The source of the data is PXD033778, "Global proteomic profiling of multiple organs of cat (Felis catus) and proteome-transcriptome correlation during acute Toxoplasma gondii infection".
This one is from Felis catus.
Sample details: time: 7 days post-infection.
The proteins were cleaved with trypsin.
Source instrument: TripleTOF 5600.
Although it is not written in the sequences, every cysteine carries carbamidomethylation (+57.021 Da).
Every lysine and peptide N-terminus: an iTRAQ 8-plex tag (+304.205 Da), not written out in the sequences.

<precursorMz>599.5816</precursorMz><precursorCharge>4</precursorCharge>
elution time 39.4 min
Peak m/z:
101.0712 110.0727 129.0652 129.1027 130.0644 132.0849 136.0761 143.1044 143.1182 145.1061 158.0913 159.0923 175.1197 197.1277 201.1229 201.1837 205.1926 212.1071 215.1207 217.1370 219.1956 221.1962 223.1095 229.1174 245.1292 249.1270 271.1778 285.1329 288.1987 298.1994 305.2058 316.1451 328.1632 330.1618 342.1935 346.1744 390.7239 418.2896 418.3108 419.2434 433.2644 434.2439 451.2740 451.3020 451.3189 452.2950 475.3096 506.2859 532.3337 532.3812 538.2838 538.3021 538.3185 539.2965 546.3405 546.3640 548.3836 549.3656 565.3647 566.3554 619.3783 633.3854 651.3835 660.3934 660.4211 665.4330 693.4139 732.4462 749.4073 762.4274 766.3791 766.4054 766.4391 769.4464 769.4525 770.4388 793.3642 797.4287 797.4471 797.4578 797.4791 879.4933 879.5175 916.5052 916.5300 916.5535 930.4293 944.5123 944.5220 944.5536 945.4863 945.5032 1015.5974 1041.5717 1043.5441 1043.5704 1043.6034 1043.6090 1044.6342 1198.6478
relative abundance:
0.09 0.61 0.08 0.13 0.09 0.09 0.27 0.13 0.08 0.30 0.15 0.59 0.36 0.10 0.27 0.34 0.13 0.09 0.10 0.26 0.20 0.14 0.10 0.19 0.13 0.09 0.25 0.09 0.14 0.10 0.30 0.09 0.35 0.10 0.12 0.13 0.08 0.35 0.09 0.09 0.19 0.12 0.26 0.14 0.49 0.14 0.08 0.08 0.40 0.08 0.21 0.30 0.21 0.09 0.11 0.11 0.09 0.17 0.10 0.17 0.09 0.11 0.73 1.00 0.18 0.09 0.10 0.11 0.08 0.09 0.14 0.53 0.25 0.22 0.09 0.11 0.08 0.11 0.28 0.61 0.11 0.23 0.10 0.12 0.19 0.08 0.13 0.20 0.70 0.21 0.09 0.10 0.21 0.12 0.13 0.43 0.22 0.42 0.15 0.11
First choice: LNQHFVPFTQLDLSYLR
Est. probability: 0.99
Mods: only the fixed ones; Formula: C105[13C]7H171N28[15N]O29; Calculated monoisotopic mass: 2394.3003 Da; Error: -1.2 ppm; Intensity explained: 42%; Backbone bonds with an ion: 13 of 16; Protein's organism: Felis catus; Neutral mass: 2394.297 Da
Explained peaks: Q immonium (101.0712), H immonium (110.0727), Y immonium (136.0761), y1-NH3 (158.0913), y1 (175.1197), y2-NH3 (271.1778), y2 (288.1987), int. PFT-H2O (328.1632), int. PFT (346.1744), b4-NH3++ (390.7239), b1 (418.2896), y3-NH3 (434.2439), y3 (451.2740), b2 (532.3337), y4 (538.3021), y5 (651.3835), b3 (660.3934), y6 (766.4054), b4 (797.4578), y7 (879.4933), a5 (916.5300), b5 (944.5220), a6 (1015.5974), b6 (1043.6034)